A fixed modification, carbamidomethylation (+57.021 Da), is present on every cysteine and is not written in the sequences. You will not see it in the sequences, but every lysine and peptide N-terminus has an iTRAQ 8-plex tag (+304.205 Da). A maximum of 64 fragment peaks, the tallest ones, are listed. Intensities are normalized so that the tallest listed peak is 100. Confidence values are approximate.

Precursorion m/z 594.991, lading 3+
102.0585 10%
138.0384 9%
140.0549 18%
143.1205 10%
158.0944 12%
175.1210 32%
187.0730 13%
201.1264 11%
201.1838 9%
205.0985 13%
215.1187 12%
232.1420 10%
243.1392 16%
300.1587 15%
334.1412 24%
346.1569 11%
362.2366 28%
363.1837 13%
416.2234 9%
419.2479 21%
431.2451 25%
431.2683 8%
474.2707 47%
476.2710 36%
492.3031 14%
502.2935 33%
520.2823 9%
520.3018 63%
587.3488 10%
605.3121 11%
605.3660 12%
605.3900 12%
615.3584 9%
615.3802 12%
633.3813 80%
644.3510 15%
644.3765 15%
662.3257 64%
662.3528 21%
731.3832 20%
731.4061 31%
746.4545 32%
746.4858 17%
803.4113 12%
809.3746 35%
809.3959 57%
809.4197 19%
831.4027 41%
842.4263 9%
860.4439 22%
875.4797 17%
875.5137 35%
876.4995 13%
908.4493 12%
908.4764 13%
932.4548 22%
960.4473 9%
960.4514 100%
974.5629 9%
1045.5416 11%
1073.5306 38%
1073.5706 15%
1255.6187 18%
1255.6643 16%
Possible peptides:
1) GGTLLEVFGELMGR 0.99
Modified residues: only the fixed ones | Calculated monoisotopic mass: 1781.9653 Da | Share of listed intensity explained: 46% | Cleavages seen: 13 of 13 | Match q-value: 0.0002 | Observed mass: 1781.951 Da | Order taken from the database: none
Ion assignments: 158.0944: y1-NH3, 175.1210: y1, 187.0730: internal GE, 205.0985: internal FG, 215.1187: y2-NH3, 232.1420: y2, 300.1587: internal GEL, 334.1412: internal FGE, 346.1569: y3-NH3, 362.2366: b1, 363.1837: y3, 419.2479: b2, 476.2710: y4, 492.3031: a3, 502.2935: b3-H2O, 520.3018: b3, 605.3121: y5, 615.3802: b4-H2O, 633.3813: b4, 662.3257: y6, 746.4858: b5, 809.3959: y7, 875.5137: b6, 908.4764: y8, 974.5629: b7

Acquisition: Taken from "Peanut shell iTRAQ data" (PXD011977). Organism(s): Arachis hypogaea. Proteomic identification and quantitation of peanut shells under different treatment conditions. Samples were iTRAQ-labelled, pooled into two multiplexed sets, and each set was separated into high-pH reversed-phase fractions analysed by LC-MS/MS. Sample details: run type: fraction series; material: shell; extract: high-pH reversed-phase peptide fraction; itraq channels: mixed treatment conditions. Cleavage enzyme: trypsin. The experiment used TripleTOF 5600 as its mass spectrometer.